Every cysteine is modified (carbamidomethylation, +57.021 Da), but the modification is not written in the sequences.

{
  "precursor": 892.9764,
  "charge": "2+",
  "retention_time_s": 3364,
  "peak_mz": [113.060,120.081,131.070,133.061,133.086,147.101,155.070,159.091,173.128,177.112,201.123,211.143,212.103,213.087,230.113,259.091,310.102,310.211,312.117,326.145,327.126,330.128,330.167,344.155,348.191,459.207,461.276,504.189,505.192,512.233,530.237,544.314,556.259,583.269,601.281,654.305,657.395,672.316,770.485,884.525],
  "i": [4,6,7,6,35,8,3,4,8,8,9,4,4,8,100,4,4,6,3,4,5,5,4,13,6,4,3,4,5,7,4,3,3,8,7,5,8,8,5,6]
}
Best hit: SLEEAAAPLVSFLLNPN
Assignment confidence: secure, 99%
PTMs: none
Chemical formula: C81H129N19O26
Mass error: +1.5 ppm
Backbone bonds with an ion: 8 of 16
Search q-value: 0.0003
Protein match: Eukaryotic translation initiation factor 3 subunit E (TIF3E1, Q9C5Z3)
Protein positions: 88-104
Taxon: Arabidopsis thaliana
Precursor neutral mass: 1783.938 Da
Cleavage: one end was not made by the enzyme
Order not fixed by the main ion series: S1-L2, P8-L14
Labelled peaks: Imm-F at 120.081, y1 at 133.061, a2 at 173.128, b2 at 201.123, int PL at 211.143, y2-H2O at 212.103, y2-NH3 at 213.087, y2 at 230.113, int EE at 259.091, int PLV at 310.211, int EEA-H2O at 312.117, y3-H2O at 326.145, y3-NH3 at 327.126, int EEA at 330.128, b3 at 330.167, y3 at 344.155, int SFL at 348.191, b4 at 459.207, int SFLL at 461.276, b5-H2O at 512.233, int PLVSF at 544.314, b6-H2O at 583.269, b6 at 601.281, b7-H2O at 654.305, int PLVSFL at 657.395, b7 at 672.316

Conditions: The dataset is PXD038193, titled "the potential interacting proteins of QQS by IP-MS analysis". The sample derives from Arabidopsis thaliana. Cleavage enzyme: trypsin. The measurements used LTQ as the mass spectrometer and HCD for fragmentation.